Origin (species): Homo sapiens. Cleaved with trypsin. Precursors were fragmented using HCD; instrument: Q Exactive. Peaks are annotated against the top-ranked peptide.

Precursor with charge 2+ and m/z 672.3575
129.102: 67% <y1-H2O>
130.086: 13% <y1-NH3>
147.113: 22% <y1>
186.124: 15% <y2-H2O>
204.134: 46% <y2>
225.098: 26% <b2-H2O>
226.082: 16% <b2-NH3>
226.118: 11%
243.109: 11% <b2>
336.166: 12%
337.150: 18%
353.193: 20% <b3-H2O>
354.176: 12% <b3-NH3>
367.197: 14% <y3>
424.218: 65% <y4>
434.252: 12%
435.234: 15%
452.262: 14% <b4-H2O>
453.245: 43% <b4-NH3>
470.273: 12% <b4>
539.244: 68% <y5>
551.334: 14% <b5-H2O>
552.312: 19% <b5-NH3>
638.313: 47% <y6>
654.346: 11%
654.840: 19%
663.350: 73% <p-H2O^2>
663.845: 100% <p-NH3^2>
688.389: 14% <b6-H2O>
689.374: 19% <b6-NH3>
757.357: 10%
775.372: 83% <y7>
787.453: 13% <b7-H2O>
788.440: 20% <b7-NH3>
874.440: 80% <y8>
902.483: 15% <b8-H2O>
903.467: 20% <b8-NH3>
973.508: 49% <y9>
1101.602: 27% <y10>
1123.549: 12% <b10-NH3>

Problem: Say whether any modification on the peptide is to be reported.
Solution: Yes, the peptide is modified: deamidation on N8.

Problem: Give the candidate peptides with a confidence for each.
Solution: QNKVVHVN[Deamidated]GYGK
Confidence in the match: very strong
Not ruled out: n/a